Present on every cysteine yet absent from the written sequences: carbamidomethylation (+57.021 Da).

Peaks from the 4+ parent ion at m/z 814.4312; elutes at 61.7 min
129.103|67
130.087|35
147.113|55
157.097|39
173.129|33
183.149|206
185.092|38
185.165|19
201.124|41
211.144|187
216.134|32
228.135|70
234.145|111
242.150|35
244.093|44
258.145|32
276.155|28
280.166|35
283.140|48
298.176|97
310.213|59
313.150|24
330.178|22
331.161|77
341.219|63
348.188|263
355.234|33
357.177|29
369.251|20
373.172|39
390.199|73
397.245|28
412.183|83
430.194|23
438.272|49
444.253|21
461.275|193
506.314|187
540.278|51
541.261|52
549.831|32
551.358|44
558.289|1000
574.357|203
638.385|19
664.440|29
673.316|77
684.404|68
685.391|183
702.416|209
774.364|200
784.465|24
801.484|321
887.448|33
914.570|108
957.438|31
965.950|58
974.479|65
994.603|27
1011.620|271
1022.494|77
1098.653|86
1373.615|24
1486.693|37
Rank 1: (ac)-AEVAKNEFMRIPCVDAGLISPLVQLLNSK (prob. 0.90)
Molecular formula: C144H240N38O43S2
Theoretical neutral mass: 3253.7203 Da
Mass error: -7.6 ppm
Backbone bonds with an ion: 10 of 28
Protein match: Rap1 GTPase-GDP dissociation stimulator 1 (RAP1GDS1, P52306)
Position in protein: 73-101
Precursor neutral mass: 3253.696 Da
Order taken from the database: A1-I19
Annotated peaks: 801.484 -> y(7); 1011.620 -> y(9); 348.188 -> y(3); 702.416 -> y(6); 183.149 -> internal-IP-CO; 574.357 -> y(5); 461.275 -> y(4); 211.144 -> internal-IP; 506.314 -> y(9)++; 685.391 -> y(6)-NH3; 234.145 -> y(2); 914.570 -> y(8); 298.176 -> internal-ISP; 1098.653 -> y(10); 331.161 -> y(3)-NH3; 228.135 -> internal-VQ; 684.404 -> y(6)-H2O; 129.103 -> y(1)-H2O; 341.219 -> internal-LVQ; 310.213 -> internal-PLV; 147.113 -> y(1); 438.272 -> internal-PLVQ; 551.358 -> internal-PLVQL; 244.093 -> internal-NE; 201.124 -> internal-IS; 157.097 -> internal-SP-CO; 185.092 -> internal-SP; 242.150 -> internal-QL; 130.087 -> y(1)-NH3; 280.166 -> internal-ISP-H2O; 355.234 -> internal-QLL; 173.129 -> internal-IS-CO; 549.831 -> y(10)++; 216.134 -> y(2)-H2O; 664.440 -> internal-PLVQLL; 357.177 -> internal-DAGL; 397.245 -> internal-SPLV; 994.603 -> y(9)-NH3; 330.178 -> y(3)-H2O

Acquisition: In terms of species, the sample is from Homo sapiens. Spectra were acquired by HCD fragmentation.